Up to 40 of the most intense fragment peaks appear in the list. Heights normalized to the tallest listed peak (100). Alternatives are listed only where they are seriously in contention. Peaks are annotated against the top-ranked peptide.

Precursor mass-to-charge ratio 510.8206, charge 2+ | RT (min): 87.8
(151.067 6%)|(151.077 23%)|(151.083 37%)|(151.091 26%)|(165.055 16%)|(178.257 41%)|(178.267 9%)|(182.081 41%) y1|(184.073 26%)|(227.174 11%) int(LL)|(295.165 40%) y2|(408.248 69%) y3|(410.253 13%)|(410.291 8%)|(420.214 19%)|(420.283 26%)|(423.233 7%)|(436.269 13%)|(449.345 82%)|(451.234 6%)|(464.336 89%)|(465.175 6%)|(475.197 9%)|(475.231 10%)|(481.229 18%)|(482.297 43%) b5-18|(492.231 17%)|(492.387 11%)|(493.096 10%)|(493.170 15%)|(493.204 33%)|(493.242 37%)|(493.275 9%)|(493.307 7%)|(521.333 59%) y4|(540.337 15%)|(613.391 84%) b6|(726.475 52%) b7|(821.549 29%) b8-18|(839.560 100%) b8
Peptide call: IVTSVLLLY, probability 99%
PTMs: none
Mass error: -0.0 ppm
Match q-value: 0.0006
Stretches of unproven order: I1-V5

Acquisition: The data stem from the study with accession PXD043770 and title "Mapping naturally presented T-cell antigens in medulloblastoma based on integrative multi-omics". In terms of species, the sample is from Homo sapiens. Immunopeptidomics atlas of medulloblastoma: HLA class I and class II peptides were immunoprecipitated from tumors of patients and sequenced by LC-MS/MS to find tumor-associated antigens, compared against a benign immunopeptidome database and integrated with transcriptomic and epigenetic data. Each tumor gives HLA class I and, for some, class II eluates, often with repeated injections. Experimental condition: material: brain tumor tissue; clinical group: medulloblastoma; extract: HLA class I immunoprecipitation (W6/32). No protease was used to prepare these peptides. Data were collected with CID fragmentation on Orbitrap Fusion Lumos.